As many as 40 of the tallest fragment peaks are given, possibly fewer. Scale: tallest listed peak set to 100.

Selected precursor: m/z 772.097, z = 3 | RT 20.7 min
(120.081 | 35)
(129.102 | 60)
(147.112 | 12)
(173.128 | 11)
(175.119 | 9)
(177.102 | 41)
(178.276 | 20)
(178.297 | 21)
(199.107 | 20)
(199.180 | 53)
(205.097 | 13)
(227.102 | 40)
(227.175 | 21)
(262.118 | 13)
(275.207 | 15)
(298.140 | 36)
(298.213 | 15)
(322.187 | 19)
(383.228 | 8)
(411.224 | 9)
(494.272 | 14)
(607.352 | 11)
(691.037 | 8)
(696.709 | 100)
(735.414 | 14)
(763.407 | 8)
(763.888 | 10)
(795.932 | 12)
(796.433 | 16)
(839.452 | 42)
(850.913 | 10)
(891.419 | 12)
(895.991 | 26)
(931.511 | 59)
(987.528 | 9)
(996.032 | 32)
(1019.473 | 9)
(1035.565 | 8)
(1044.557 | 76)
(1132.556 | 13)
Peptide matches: {"LIPEALSTSQERAGMSLAALKK": "high, 90%"}
Chemical formula: C100H176N28O32S | Cleavages seen: 8 of 21 | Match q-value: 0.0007 | Neutral mass: 2313.269 Da
Annotation: {"y1 +K": 147.11, "y2 +K": 275.21, "y15++": 795.93, "y16++ +S": 839.45, "y17++ +L": 895.99, "y18++ +A": 931.51, "y19++ +E": 996.03, "y20++ +P": 1044.56, "y20+++": 696.71, "b2 +LI": 227.18, "y1-H2O": 129.10, "a2": 199.18, "internal PEA": 298.14, "internal IPEA": 411.22, "y15++ isotope": 796.43}

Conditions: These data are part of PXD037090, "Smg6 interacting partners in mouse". The sample was sourced from Mus musculus. Sample details: material: chromatoid body from testis; genotype: control (Smg6 floxed, Ngn3-Cre negative); extract: DDX4 immunoprecipitation (chromatoid body isolation). Digested with trypsin. Note that the data were acquired on LTQ Orbitrap Elite with HCD fragmentation.